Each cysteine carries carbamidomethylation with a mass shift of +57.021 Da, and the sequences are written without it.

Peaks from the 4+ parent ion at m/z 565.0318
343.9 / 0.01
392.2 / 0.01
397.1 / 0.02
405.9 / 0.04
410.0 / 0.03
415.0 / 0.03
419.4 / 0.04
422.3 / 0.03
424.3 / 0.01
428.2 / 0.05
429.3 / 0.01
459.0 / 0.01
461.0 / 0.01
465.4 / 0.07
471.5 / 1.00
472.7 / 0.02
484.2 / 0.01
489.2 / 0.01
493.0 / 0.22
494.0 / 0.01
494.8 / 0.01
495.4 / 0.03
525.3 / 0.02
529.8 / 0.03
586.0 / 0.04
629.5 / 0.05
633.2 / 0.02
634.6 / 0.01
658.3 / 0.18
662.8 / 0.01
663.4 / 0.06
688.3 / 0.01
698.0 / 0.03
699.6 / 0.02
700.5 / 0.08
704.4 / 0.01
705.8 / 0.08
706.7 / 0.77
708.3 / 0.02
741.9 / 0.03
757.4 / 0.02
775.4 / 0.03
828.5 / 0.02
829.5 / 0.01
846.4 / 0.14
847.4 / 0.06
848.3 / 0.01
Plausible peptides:
* AAQSKDSSAPGSGEPRPKTEKE [confident]
Modified residues: none
Elemental formula: C92H153N29O37
Monoisotopic mass: 2256.0982 Da
Intensity explained: 68%
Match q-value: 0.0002
Source protein: Valine--tRNA ligase (vas2, O75005)
Protein's organism: Schizosaccharomyces pombe
Labelled peaks: y13+++ 471.5 | y13++ 706.7 | y8++ 493.0 | b9 846.4 | b9 isotope 847.4 | y11++ 629.5 | b8 775.4 | y14++ 741.9 | b9-H2O 828.5 | b9-H2O isotope 829.5

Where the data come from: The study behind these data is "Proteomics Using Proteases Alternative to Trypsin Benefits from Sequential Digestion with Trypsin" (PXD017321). The sample was obtained from Schizosaccharomyces pombe OY26. Sample conditions: strain: oy26; material: whole cell lysate; extract: in-gel digest with GluC. Digest: Glu-C. Note that the data were acquired on LTQ Orbitrap Elite with CID fragmentation. Fragment masses are of low resolution, good to about 0.5 m/z.